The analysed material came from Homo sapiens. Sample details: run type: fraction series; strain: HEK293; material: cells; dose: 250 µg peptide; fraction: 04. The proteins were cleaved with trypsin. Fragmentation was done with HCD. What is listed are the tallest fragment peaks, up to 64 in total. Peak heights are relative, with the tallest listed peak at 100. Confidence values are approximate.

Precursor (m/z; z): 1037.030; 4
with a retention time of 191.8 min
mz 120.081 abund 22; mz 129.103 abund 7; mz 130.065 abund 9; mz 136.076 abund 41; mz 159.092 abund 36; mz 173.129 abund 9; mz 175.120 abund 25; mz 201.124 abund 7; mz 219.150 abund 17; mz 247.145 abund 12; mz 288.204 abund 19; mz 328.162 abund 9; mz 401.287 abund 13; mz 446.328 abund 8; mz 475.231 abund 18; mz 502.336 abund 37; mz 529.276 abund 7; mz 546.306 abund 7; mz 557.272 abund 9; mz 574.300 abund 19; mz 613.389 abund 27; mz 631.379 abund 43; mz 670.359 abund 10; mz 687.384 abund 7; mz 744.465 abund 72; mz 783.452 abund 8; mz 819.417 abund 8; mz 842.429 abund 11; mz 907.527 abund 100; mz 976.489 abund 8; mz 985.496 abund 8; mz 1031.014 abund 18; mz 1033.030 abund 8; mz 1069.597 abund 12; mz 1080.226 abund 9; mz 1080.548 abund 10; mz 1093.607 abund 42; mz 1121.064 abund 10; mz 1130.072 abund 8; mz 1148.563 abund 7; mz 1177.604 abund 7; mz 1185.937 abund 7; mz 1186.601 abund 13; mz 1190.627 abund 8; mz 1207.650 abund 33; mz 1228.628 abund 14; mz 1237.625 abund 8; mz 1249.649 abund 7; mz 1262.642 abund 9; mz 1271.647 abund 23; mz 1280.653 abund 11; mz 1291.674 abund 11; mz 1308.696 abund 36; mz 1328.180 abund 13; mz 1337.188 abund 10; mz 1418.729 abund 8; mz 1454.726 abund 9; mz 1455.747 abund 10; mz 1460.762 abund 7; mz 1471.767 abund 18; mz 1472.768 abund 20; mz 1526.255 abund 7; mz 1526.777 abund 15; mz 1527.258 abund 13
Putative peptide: VFNNVLLQQTQHLDSHGEPTITSLYTNWYLETLLR with an M+1 precursor 90%
PTMs: none; Formula: C188H287N49O57; Theoretical neutral mass: 4143.1065 Da; Bonds covered: 19 of 34; Source protein: Nck-associated protein 1 (NCKAP1, Q9Y2A7); Protein's organism: Homo sapiens; Observed mass: 4144.091 Da (M+1 peak)
Fragment assignments: F immonium at 120.081, Y immonium at 136.076, W immonium at 159.092, int(SL-CO) at 173.129, y1 at 175.120, int(SL) at 201.124, a2 at 219.150, b2 at 247.145, y2 at 288.204, int(NNV) at 328.162, y3 at 401.287, b4 at 475.231, y4 at 502.336, a5 at 546.306, b5-NH3 at 557.272, b5 at 574.300, y5 at 631.379, b6-NH3 at 670.359, b6 at 687.384, y6 at 744.465, y7 at 907.527, b18(2+) at 1031.014, y8 at 1093.607, b20-H2O(2+) at 1121.064, b20(2+) at 1130.072, b21-H2O(2+) at 1177.604, b21(2+) at 1186.601, y9-NH3 at 1190.627, y9 at 1207.650, b22-NH3(2+) at 1228.628, b23-H2O(2+) at 1271.647, b23(2+) at 1280.653, y10-NH3 at 1291.674, y10 at 1308.696, b24-H2O(2+) at 1328.180, b24(2+) at 1337.188, b25(2+) at 1418.729, y11-NH3 at 1454.726, y11 at 1471.767, y11 13C at 1472.768, b27(2+) at 1526.255